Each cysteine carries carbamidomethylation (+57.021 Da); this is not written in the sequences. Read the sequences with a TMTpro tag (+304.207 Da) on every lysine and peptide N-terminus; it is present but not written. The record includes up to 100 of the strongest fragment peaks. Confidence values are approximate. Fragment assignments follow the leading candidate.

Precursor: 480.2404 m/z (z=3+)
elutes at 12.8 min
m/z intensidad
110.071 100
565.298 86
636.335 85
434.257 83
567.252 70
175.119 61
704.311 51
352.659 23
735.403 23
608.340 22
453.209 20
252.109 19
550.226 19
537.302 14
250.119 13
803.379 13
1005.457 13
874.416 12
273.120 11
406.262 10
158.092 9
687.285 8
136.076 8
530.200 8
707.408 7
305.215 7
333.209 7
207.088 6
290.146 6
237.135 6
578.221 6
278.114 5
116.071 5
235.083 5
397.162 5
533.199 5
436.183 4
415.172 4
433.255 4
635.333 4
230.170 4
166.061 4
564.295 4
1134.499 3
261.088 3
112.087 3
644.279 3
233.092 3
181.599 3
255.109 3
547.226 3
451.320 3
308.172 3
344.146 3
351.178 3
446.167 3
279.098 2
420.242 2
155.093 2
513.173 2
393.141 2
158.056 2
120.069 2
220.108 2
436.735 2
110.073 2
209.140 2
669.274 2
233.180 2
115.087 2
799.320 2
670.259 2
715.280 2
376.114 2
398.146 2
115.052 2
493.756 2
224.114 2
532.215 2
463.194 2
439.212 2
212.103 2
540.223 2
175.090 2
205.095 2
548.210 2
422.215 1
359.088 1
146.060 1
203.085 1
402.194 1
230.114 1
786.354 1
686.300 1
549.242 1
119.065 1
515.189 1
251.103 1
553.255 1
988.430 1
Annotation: 175.119 is y1 +R | 290.146 is y2 +D | 453.209 is y3 +Y | 567.252 is y4 +N | 704.311 is y5 +H | 352.659 is y5++ | 803.379 is y6 +V | 402.194 is y6++ | 874.416 is y7 +A | 1005.457 is y8 +M | 434.257 is b1 +E | 565.298 is b2 +M | 636.335 is b3 +A | 735.403 is b4 +V | 436.735 is b5++ +H | 493.756 is b6++ +N | 158.092 is y1-NH3 | 273.120 is y2-NH3 | 436.183 is y3-NH3 | 549.242 is y4-H2O | 550.226 is y4-NH3 | 686.300 is y5-H2O | 687.285 is y5-NH3 | 344.146 is y5-NH3++ | 786.354 is y6-NH3 | 988.430 is y8-NH3 | 406.262 is a1 | 537.302 is a2 | 608.340 is a3 | 707.408 is a4 | 175.090 is int. MA-CO | 203.085 is int. MA | 209.140 is int. VH-CO | 224.114 is int. HN-CO | 237.135 is int. VH | 250.119 is int. NY-CO | 251.103 is int. YD-CO | 252.109 is int. HN | 278.114 is int. NY | 279.098 is int. YD | 308.172 is int. AVH | 351.178 is int. VHN | 393.141 is int. NYD | 415.172 is int. HNY | 422.215 is int. AVHN | 439.212 is int. MAVH | 530.200 is int. HNYD | 110.071 is imm(H) | 112.087 is imm(R-NH3) | 136.076 is imm(Y) | 305.215 is whole tag
Peptide call: EMAVHNYDR
ID confidence: 0.99
Not ruled out: none found
Chemical formula: C55[13C]7H96N16[15N]2O19S
Backbone bonds with an ion: 8 of 8
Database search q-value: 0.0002
From protein: Microsomal triglyceride transfer protein large subunit (Mttp, O08601)
Location: 598-606
Neutral mass: 1437.699 Da

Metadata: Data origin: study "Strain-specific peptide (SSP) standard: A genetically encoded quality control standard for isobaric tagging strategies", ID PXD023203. Sample organism: Mus musculus. Sample conditions: material: liver; mixed channels: liver from 8 mouse strains (129S1/SvImJ, A/J, C57BL/6J, CAST/EiJ, NOD/ShiLtJ, NZO/HlLtJ, PWK/PhJ, WSB/EiJ). Digestion of the proteins employed trypsin. Spectra from Orbitrap Eclipse, fragmentation method HCD.